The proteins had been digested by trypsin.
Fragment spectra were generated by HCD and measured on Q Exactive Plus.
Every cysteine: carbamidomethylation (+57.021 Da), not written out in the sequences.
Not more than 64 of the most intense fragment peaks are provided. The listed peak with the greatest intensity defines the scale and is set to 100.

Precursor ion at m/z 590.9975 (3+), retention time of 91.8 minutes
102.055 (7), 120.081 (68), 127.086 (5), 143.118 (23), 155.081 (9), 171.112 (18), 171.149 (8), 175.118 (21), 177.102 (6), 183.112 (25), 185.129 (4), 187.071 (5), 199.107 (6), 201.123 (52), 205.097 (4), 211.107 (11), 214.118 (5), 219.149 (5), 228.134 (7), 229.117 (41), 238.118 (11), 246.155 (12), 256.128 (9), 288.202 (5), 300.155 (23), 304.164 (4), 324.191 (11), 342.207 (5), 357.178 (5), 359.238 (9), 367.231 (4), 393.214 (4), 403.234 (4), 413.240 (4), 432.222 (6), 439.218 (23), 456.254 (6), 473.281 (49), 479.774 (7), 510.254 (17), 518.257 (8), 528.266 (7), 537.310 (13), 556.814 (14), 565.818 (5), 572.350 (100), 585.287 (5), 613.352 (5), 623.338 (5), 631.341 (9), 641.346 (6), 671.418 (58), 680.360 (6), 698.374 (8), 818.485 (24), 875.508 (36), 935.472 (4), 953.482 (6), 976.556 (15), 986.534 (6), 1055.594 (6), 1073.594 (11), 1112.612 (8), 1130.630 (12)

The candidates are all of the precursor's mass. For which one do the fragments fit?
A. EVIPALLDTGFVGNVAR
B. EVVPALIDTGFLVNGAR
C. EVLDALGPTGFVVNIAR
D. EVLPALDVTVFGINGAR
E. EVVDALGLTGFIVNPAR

Option: C; peptide: EVLDALGPTGFVVNIAR.

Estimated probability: 99%
What each peak is: y1+ +R = 175.118, y2+ +A = 246.155, y3+ +I = 359.238, y4+ +N = 473.281, y5+ +V = 572.350, y6+ +V = 671.418, y7+ +F = 818.485, y8+ +G = 875.508, y9+ +T = 976.556, y10+ +P = 1073.594, y10++ = 537.310, y11+ +G = 1130.630, y11++ = 565.818, b2+ +EV = 229.117, b3+ +L = 342.207, b5+ +DA = 528.266, b6+ +L = 641.346, b7+ +G = 698.374, b10+ +PTG = 953.482, y4-NH3+ = 456.254, y9-H2O++ = 479.774, y10-H2O+ = 1055.594, y11-H2O+ = 1112.612, y11-H2O++ = 556.814, y12-H2O++ = 613.352, b2-H2O+ = 211.107, b3-H2O+ = 324.191, b4-H2O+ = 439.218, b5-H2O+ = 510.254, b6-H2O+ = 623.338, b7-H2O+ = 680.360, b10-H2O+ = 935.472, a1+ = 102.055, a2+ = 201.123, int. GP-CO = 127.086, int. LG-CO = 143.118, int. GP = 155.081, int. LG = 171.112, int. GF-CO = 177.102, int. AL = 185.129, int. DA = 187.071, int. PT = 199.107, int. GF = 205.097, int. VN = 214.118, int. NI = 228.134, int. GPT-H2O = 238.118, int. GPT = 256.128, int. LDA = 300.155, int. GFV = 304.164, int. DALG = 357.178, int. GFVV = 403.234, int. LDAL = 413.240, imm(F) = 120.081